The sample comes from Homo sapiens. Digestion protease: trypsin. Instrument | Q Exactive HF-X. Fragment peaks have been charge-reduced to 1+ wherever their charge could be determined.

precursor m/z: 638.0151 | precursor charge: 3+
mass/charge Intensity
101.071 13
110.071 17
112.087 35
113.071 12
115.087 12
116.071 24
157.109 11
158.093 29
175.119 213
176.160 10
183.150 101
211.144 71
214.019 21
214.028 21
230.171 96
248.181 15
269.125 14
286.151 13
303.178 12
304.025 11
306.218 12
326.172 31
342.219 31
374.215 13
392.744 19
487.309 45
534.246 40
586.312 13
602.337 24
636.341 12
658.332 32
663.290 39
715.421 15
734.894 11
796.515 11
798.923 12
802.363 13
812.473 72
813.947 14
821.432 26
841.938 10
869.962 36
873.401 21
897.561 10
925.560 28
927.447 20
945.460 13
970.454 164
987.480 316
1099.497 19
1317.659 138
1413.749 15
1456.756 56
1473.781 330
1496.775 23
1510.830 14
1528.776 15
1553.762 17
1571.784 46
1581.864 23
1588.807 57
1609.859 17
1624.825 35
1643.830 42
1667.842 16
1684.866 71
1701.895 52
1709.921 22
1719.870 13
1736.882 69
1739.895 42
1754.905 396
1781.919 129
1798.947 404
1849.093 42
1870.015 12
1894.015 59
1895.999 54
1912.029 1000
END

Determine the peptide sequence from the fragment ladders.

The neutral mass calculated from the precursor m/z 638.0151 and charge 3+ is 1911.023 Da.

Reading the y ions from the C-terminus, with water plus a proton (19.018) as the start:
y1 175.119: +156.101 = R
y2 303.178: +128.059 = Q
y3 374.215: +71.037 = A
y4 534.246: +160.031 = C(+57.02)
y5 663.290: +129.044 = E
y ion 987.480: +324.190 = residues not identified by this step
y ion 1473.781: +486.301 = a gap (could be E + K(+229.16), in either order)
y ion 1588.807: +115.026 = D
y ion 1701.895: +113.088 = L/I
y ion 1798.947: +97.052 = P
Gap from the last y ion to MH+: 113.08 = L/I

b ladder (N-terminus first), start = proton (1.007):
b2 211.144: +210.137 = a gap (could be L/I + P, in either order)
b ion 796.515: +585.371 = residues not identified by this step
b ion 925.560: +129.045 = E
b ion 1609.859: +684.299 = residues not identified by this step
Whole peptide (MH+, less water) minus the last b ion: 284.16 = a gap (could be Q + R, in either order)

From b 796.515, y 1473.781 and the neutral mass: 357.26 = K(+229.16)

Sequence with mass gaps: LPLDK(+229.16)E[324.190 Da]EC(+57.02)AQR. L stands for leucine or isoleucine, which have the same mass.

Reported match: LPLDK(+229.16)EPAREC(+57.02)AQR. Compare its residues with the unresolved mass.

324.190 Da is PAR, whose residues add up to 324.191.
Whole peptide: calculated 1911.020 Da, measured 1911.023.

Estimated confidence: confident
Peak identities: imm Q = 101.07, imm R-NH3 = 112.09, y1-H2O = 157.11, y1-NH3 = 158.09, y1 = 175.12, a2 = 183.15, b2 = 211.14, whole tag = 230.17, y2-NH3 = 286.15, y2 = 303.18, b3-H2O = 306.22, int(PLD) = 326.17, y3 = 374.22, int(K(+229.16)E) = 487.31, y4 = 534.25, int(DK(+229.16)E) = 602.34, y5 = 663.29, int(LDK(+229.16)E) = 715.42, b5 = 796.52, y6-NH3 = 802.36, int(PLDK(+229.16)E) = 812.47, y7-NH3 = 873.40, a6 = 897.56, b6 = 925.56, y8-NH3 = 970.45, y8 = 987.48, y9-NH3 = 1099.50, y10-NH3 = 1456.76, y10 = 1473.78, y11-NH3 = 1571.78, a12 = 1581.86, y11 = 1588.81, b12 = 1609.86, y12-NH3 = 1684.87, y12 = 1701.90, y13-NH3 = 1781.92, y13 = 1798.95, p = 1912.03